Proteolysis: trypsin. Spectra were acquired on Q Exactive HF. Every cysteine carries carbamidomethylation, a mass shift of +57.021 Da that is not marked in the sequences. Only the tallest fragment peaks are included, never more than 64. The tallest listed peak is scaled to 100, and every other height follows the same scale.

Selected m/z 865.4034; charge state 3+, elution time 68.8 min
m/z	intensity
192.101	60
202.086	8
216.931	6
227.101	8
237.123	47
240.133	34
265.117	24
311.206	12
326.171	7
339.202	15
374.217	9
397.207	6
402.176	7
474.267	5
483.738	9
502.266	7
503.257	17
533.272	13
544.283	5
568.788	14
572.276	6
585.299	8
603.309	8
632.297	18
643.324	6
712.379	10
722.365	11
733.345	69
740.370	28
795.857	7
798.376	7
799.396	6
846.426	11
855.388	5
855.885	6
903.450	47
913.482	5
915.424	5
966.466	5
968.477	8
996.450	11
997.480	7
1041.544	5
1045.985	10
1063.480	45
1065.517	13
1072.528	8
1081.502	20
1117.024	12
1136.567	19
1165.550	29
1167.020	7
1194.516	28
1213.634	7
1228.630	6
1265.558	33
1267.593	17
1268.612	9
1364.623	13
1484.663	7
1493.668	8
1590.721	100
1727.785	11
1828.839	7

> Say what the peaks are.
374.217: y_3 +QAR, 503.257: y_4 +E, 632.297: y_5 +E, 733.345: y_6 +T, 846.426: y_7 +I, 903.450: y_8 +G, 1063.480: y_9 +C, 1194.516: y_10 +M, 1265.558: y_11 +A, 1364.623: y_12 +V, 1493.668: y_13 +E, 1590.721: y_14 +P, 795.857: y_14++, 1727.785: y_15 +H, 1828.839: y_16 +T, 996.450: y_17++ +Y, 1045.985: y_18++ +V, 1081.502: y_19++ +A, 1117.024: y_20++ +A, 1165.550: y_21++ +P, 265.117: b_2 +YT, 603.309: b_6, 855.388: y_15-H2O++, 855.885: y_15-NH3++, 585.299: b_6-H2O, 237.123: a_2, 227.101: int PE, 240.133: int PAA, 326.171: int PEV, 339.202: int PAAV, 397.207: int PEVA, 402.176: int YTH, 502.266: int PAAVY

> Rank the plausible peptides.
YTPAAVYTHPEVAMCGITEEQAR [confident]

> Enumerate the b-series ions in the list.
b2 and b6.

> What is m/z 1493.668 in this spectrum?
The identity of the m/z 1493.668 peak is y_13: the last 13 residues (EVAMCGITEEQAR), charge 1+.